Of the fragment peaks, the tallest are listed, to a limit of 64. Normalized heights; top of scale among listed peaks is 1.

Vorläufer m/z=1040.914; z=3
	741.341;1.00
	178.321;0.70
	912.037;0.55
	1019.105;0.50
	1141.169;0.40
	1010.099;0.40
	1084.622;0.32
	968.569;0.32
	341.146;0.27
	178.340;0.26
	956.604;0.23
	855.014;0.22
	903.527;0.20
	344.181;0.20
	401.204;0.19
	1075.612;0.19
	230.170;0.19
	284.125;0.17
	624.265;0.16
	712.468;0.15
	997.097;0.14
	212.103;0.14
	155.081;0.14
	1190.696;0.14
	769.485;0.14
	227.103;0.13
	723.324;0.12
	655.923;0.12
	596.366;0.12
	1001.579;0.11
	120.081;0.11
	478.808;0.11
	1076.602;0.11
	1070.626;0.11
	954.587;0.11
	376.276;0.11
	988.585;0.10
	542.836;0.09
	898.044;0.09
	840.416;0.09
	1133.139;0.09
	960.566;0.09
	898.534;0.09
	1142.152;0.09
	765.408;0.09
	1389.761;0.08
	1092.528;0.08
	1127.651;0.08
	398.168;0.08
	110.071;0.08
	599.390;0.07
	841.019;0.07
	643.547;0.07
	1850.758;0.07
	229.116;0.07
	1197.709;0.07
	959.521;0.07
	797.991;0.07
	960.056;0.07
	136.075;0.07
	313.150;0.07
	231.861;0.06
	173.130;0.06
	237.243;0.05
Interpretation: RITK(+229.16)LDQILLNGNNITMLVPGGEGPEV (confidence 99%)
Elemental formula: C134[13C]4H235N36[15N]O42S
Calculated monoisotopic mass: 3119.7216 Da
Matched intensity: 66%
Bonds covered: 16 of 26
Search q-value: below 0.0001
Protein: U6 snRNA-associated Sm-like protein LSm5 (LSM5, Q9Y4Y9)
Location: 65-91
Residues whose order the peaks leave open: R1-D6, P20-E23, P25-V27
Peak identities: y3+ = 344.181 | y4+ = 401.204 | y8+ = 741.341 | y9+ = 840.416 | b6+ = 956.604 | b6++ = 478.808 | b7++ = 542.836 | b8++ = 599.390 | b9++ = 655.923 | b10++ = 712.468 | b11++ = 769.485 | b12++ = 797.991 | b13++ = 855.014 | b14++ = 912.037 | b15++ = 968.569 | b16++ = 1019.105 | b17++ = 1084.622 | b18++ = 1141.169 | b19++ = 1190.696 | y2-H2O+ = 229.116 | y8-H2O+ = 723.324 | b14-NH3++ = 903.527 | b15-NH3++ = 960.056 | b16-H2O++ = 1010.099 | b17-H2O++ = 1075.612 | int PG = 155.081 | int PGG = 212.103 | int PE = 227.103 | int EGP = 284.125 | int PGGE = 341.146 | int PGGEG = 398.168 | whole tag = 230.170

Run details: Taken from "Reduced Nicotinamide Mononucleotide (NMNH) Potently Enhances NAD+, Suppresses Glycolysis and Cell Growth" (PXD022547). Derived from Homo sapiens. Sample details: material: cultured cells. The digest was prepared with trypsin. Spectra were acquired by HCD fragmentation; the instrument was Orbitrap Fusion Lumos.